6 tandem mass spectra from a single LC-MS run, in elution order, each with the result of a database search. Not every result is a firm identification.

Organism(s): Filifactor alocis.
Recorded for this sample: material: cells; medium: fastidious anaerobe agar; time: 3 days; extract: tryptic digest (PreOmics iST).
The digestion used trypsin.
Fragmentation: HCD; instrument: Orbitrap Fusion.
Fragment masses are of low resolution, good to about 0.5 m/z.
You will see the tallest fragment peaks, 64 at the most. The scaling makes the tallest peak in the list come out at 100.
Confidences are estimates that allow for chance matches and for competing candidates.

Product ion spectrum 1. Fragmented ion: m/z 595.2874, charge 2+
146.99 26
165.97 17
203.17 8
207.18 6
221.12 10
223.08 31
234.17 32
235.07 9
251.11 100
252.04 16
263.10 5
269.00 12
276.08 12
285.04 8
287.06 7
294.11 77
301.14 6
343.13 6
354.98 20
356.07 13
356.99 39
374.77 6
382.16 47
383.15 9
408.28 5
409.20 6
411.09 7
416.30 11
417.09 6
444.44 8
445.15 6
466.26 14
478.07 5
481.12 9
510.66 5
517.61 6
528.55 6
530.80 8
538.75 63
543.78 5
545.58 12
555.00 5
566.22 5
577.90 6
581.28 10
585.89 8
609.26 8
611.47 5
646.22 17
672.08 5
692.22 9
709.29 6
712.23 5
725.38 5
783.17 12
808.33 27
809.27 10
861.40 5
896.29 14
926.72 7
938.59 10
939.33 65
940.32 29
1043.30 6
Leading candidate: LHMVQDGN[Deamidated]FK [0.98]
Chemical formula: C52H80N14O16S
Bonds covered: 9 of 9
Explained peaks:
146.99 26 y1
165.97 17 unassigned
203.17 8 unassigned
207.18 6 unassigned
221.12 10 unassigned
223.08 31 a2
234.17 32 unassigned
235.07 9 unassigned
251.11 100 b2
252.04 16 unassigned
263.10 5 unassigned
269.00 12 unassigned
276.08 12 y2-H2O
285.04 8 unassigned
287.06 7 unassigned
294.11 77 y2
301.14 6 unassigned
343.13 6 unassigned
354.98 20 unassigned
356.07 13 unassigned
356.99 39 unassigned
374.77 6 unassigned
382.16 47 b3
383.15 9 b3 isotope
408.28 5 unassigned
409.20 6 y3
411.09 7 unassigned
416.30 11 unassigned
417.09 6 unassigned
444.44 8 unassigned
445.15 6 unassigned
466.26 14 y4
478.07 5 unassigned
481.12 9 b4
510.66 5 unassigned
517.61 6 unassigned
528.55 6 unassigned
530.80 8 unassigned
538.75 63 y9 2+
543.78 5 unassigned
545.58 12 unassigned
555.00 5 unassigned
566.22 5 unassigned
577.90 6 unassigned
581.28 10 y5
585.89 8 unassigned
609.26 8 b5
611.47 5 unassigned
646.22 17 unassigned
672.08 5 unassigned
692.22 9 y6-NH3
709.29 6 y6
712.23 5 unassigned
725.38 5 unassigned
783.17 12 unassigned
808.33 27 y7
809.27 10 y7 isotope
861.40 5 unassigned
896.29 14 b8
926.72 7 unassigned
938.59 10 unassigned
939.33 65 y8
940.32 29 y8 isotope
1043.30 6 b9

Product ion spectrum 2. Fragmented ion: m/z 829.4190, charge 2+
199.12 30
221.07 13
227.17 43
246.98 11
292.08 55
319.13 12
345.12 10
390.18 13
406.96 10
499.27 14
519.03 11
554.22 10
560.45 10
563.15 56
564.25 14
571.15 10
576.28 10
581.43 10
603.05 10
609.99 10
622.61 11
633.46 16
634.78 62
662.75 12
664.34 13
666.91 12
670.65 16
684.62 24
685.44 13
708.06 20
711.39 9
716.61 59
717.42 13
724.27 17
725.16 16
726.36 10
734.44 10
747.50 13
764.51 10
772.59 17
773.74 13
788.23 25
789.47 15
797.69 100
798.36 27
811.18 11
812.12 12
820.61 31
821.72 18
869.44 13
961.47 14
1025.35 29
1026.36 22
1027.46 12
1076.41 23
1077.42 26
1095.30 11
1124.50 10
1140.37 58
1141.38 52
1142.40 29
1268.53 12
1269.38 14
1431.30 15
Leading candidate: ILYKN[Deamidated]GNQYPM[Oxidation]ATK [0.90]
Chemical formula: C74H116N18O23S
Bonds covered: 6 of 13
Explained peaks:
199.12 30 a2
221.07 13 unassigned
227.17 43 b2
246.98 11 unassigned
292.08 55 unassigned
319.13 12 y3
345.12 10 unassigned
390.18 13 b3
406.96 10 unassigned
499.27 14 unassigned
519.03 11 unassigned
554.22 10 unassigned
560.45 10 unassigned
563.15 56 y5
564.25 14 y5 isotope
571.15 10 unassigned
576.28 10 unassigned
581.43 10 unassigned
603.05 10 unassigned
609.99 10 unassigned
622.61 11 unassigned
633.46 16 unassigned
634.78 62 y11 2+
662.75 12 unassigned
664.34 13 unassigned
666.91 12 unassigned
670.65 16 unassigned
684.62 24 unassigned
685.44 13 unassigned
708.06 20 unassigned
711.39 9 unassigned
716.61 59 y12 2+
717.42 13 unassigned
724.27 17 unassigned
725.16 16 unassigned
726.36 10 unassigned
734.44 10 unassigned
747.50 13 unassigned
764.51 10 unassigned
772.59 17 unassigned
773.74 13 unassigned
788.23 25 unassigned
789.47 15 unassigned
797.69 100 unassigned
798.36 27 unassigned
811.18 11 unassigned
812.12 12 unassigned
820.61 31 p-H2O 2+
821.72 18 unassigned
869.44 13 unassigned
961.47 14 unassigned
1025.35 29 y9
1026.36 22 y9 isotope
1027.46 12 unassigned
1076.41 23 unassigned
1077.42 26 b9-H2O
1095.30 11 b9
1124.50 10 unassigned
1140.37 58 y10
1141.38 52 y10 isotope
1142.40 29 unassigned
1268.53 12 y11
1269.38 14 unassigned
1431.30 15 unassigned

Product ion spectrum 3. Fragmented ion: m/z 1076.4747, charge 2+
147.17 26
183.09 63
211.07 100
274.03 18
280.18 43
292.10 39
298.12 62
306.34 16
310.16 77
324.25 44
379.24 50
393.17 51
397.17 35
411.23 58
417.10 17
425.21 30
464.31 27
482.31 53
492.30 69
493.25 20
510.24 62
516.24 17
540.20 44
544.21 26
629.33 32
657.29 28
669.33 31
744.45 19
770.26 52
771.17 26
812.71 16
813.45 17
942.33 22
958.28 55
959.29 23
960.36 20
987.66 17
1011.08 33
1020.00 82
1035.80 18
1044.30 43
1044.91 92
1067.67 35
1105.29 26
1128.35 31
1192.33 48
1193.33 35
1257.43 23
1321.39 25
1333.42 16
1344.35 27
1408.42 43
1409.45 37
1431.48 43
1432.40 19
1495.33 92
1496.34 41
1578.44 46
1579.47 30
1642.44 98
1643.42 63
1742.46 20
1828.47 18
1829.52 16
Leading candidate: LPLSVFSSESM[Oxidation]GMTEN[Deamidated]DYK [0.90]; alternatively LPLSVFSSESMGM[Oxidation]TEN[Deamidated]DYK [0.10]
Chemical formula: C92H142N20O35S2
Bonds covered: 17 of 18
Explained peaks under the best match:
147.17 26 y1
183.09 63 a2
211.07 100 b2
274.03 18 unassigned
280.18 43 unassigned
292.10 39 y2-H2O
298.12 62 unassigned
306.34 16 unassigned
310.16 77 y2
324.25 44 b3
379.24 50 unassigned
393.17 51 b4-H2O
397.17 35 unassigned
411.23 58 b4
417.10 17 unassigned
425.21 30 y3
464.31 27 unassigned
482.31 53 unassigned
492.30 69 b5-H2O
493.25 20 b5-H2O isotope
510.24 62 b5
516.24 17 unassigned
540.20 44 y4
544.21 26 y9-H2O 2+
629.33 32 a6
657.29 28 b6
669.33 31 y5
744.45 19 b7
770.26 52 y6
771.17 26 y6 isotope
812.71 16 y14-H2O 2+
813.45 17 b8-H2O
942.33 22 b9-H2O
958.28 55 y8
959.29 23 y8 isotope
960.36 20 unassigned
987.66 17 unassigned
1011.08 33 unassigned
1020.00 82 y18 2+
1035.80 18 unassigned
1044.30 43 unassigned
1044.91 92 unassigned
1067.67 35 p-H2O 2+
1105.29 26 y9
1128.35 31 unassigned
1192.33 48 y10
1193.33 35 y10 isotope
1257.43 23 unassigned
1321.39 25 y11
1333.42 16 unassigned
1344.35 27 unassigned
1408.42 43 y12
1409.45 37 y12 isotope
1431.48 43 unassigned
1432.40 19 unassigned
1495.33 92 y13
1496.34 41 y13 isotope
1578.44 46 unassigned
1579.47 30 unassigned
1642.44 98 y14
1643.42 63 y14 isotope
1742.46 20 unassigned
1828.47 18 y16
1829.52 16 y16 isotope

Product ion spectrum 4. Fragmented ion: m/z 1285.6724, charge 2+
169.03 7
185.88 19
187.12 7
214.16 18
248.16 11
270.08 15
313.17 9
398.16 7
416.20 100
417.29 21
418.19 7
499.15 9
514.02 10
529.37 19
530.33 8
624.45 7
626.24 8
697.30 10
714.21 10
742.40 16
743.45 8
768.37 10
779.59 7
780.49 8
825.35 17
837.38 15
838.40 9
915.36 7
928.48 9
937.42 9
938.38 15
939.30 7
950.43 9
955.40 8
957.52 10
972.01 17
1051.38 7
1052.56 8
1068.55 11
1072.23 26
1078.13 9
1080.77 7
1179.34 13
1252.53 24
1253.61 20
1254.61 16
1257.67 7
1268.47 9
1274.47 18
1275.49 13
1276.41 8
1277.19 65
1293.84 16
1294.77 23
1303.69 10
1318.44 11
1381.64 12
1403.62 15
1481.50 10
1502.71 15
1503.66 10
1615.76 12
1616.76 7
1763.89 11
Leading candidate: NVVDANTAGIIVEPVQGEGGVIPATK + a sodium ion in place of a proton (+21.982 Da) (site open) [0.90]
Explained peaks:
169.03 7 unassigned
185.88 19 unassigned
187.12 7 unassigned
214.16 18 b2
248.16 11 y2
270.08 15 unassigned
313.17 9 b3
398.16 7 y4-H2O
416.20 100 y4
417.29 21 y4 isotope
418.19 7 unassigned
499.15 9 b5
514.02 10 unassigned
529.37 19 y5
530.33 8 y5 isotope
624.45 7 unassigned
626.24 8 unassigned
697.30 10 b7-NH3
714.21 10 b7
742.40 16 y8
743.45 8 y8 isotope
768.37 10 b8-NH3
779.59 7 unassigned
780.49 8 unassigned
825.35 17 b9-NH3
837.38 15 unassigned
838.40 9 unassigned
915.36 7 unassigned
928.48 9 unassigned
937.42 9 b10-H2O
938.38 15 b10-NH3
939.30 7 b10-NH3 isotope
950.43 9 y10
955.40 8 b10
957.52 10 unassigned
972.01 17 unassigned
1051.38 7 b11-NH3
1052.56 8 unassigned
1068.55 11 b11
1072.23 26 y22 2+
1078.13 9 unassigned
1080.77 7 unassigned
1179.34 13 y24 2+
1252.53 24 unassigned
1253.61 20 unassigned
1254.61 16 unassigned
1257.67 7 y13-NH3
1268.47 9 unassigned
1274.47 18 unassigned
1275.49 13 unassigned
1276.41 8 unassigned
1277.19 65 unassigned
1293.84 16 unassigned
1294.77 23 unassigned
1303.69 10 unassigned
1318.44 11 unassigned
1381.64 12 unassigned
1403.62 15 y14
1481.50 10 unassigned
1502.71 15 y15
1503.66 10 y15 isotope
1615.76 12 y16
1616.76 7 y16 isotope
1763.89 11 unassigned

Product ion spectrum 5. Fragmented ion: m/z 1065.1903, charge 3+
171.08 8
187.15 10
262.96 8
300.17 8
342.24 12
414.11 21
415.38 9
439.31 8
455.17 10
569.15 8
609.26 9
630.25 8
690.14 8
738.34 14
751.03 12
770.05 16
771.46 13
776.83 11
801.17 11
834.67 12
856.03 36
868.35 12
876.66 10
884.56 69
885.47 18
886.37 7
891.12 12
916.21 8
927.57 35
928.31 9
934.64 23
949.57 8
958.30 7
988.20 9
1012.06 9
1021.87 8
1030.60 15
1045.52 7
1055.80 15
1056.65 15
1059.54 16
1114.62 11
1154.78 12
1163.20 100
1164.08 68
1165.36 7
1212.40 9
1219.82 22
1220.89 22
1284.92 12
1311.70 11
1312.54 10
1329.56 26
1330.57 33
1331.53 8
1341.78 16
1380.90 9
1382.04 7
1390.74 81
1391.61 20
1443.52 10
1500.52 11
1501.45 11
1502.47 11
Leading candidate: LGENPDELPNGYLIDNKDETQFTLTLDK with an M+1 precursor [0.50]; alternatively LGENPDELPN[Deamidated]GYLIDNKDETQFTLTLDK [0.35]
Explained peaks under the best match:
171.08 8 b2
187.15 10 unassigned
262.96 8 unassigned
300.17 8 b3
342.24 12 unassigned
414.11 21 b4
415.38 9 unassigned
439.31 8 unassigned
455.17 10 unassigned
569.15 8 unassigned
609.26 9 b6-NH3
630.25 8 unassigned
690.14 8 unassigned
738.34 14 b7-NH3
751.03 12 unassigned
770.05 16 unassigned
771.46 13 unassigned
776.83 11 y13 2+
801.17 11 unassigned
834.67 12 y14 2+
856.03 36 unassigned
868.35 12 b8
876.66 10 unassigned
884.56 69 unassigned
885.47 18 unassigned
886.37 7 unassigned
891.12 12 y15 2+
916.21 8 unassigned
927.57 35 y24 3+
928.31 9 unassigned
934.64 23 unassigned
949.57 8 unassigned
958.30 7 unassigned
988.20 9 unassigned
1012.06 9 unassigned
1021.87 8 unassigned
1030.60 15 unassigned
1045.52 7 unassigned
1055.80 15 unassigned
1056.65 15 unassigned
1059.54 16 unassigned
1114.62 11 b20 2+ or y19 2+
1154.78 12 unassigned
1163.20 100 y20 2+
1164.08 68 unassigned
1165.36 7 unassigned
1212.40 9 unassigned
1219.82 22 y21 2+
1220.89 22 unassigned
1284.92 12 unassigned
1311.70 11 unassigned
1312.54 10 unassigned
1329.56 26 unassigned
1330.57 33 unassigned
1331.53 8 unassigned
1341.78 16 y23 2+
1380.90 9 unassigned
1382.04 7 unassigned
1390.74 81 unassigned
1391.61 20 unassigned
1443.52 10 unassigned
1500.52 11 unassigned
1501.45 11 unassigned
1502.47 11 unassigned

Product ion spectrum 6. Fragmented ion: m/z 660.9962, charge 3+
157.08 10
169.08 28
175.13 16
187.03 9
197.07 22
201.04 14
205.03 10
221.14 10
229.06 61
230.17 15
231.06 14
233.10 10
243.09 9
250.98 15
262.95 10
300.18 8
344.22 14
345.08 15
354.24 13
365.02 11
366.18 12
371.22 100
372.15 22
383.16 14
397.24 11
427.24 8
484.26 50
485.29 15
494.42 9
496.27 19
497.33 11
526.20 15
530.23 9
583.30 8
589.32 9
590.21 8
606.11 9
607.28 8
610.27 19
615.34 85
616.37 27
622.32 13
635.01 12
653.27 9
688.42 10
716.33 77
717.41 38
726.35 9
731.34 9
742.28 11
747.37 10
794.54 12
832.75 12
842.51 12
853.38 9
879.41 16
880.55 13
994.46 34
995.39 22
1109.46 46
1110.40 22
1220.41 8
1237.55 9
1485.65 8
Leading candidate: LDAPVFTQDN[Deamidated]YTMLPVR [0.90]
Chemical formula: C89H137N21O28S
Bonds covered: 13 of 16
Explained peaks:
157.08 10 y1-H2O
169.08 28 unassigned
175.13 16 y1
187.03 9 unassigned
197.07 22 unassigned
201.04 14 a2
205.03 10 unassigned
221.14 10 unassigned
229.06 61 b2
230.17 15 unassigned
231.06 14 unassigned
233.10 10 unassigned
243.09 9 unassigned
250.98 15 unassigned
262.95 10 unassigned
300.18 8 b3
344.22 14 unassigned
345.08 15 unassigned
354.24 13 unassigned
365.02 11 unassigned
366.18 12 unassigned
371.22 100 y3
372.15 22 y3 isotope
383.16 14 unassigned
397.24 11 b4
427.24 8 unassigned
484.26 50 y4
485.29 15 y4 isotope
494.42 9 b9 2+
496.27 19 b5
497.33 11 unassigned
526.20 15 unassigned
530.23 9 unassigned
583.30 8 unassigned
589.32 9 unassigned
590.21 8 unassigned
606.11 9 unassigned
607.28 8 unassigned
610.27 19 y10-H2O 2+
615.34 85 y5
616.37 27 y5 isotope
622.32 13 unassigned
635.01 12 unassigned
653.27 9 unassigned
688.42 10 unassigned
716.33 77 y6
717.41 38 y6 isotope
726.35 9 b7-H2O
731.34 9 unassigned
742.28 11 unassigned
747.37 10 unassigned
794.54 12 unassigned
832.75 12 unassigned
842.51 12 unassigned
853.38 9 unassigned
879.41 16 y7
880.55 13 unassigned
994.46 34 y8
995.39 22 y8 isotope
1109.46 46 y9
1110.40 22 y9 isotope
1220.41 8 unassigned
1237.55 9 y10
1485.65 8 y12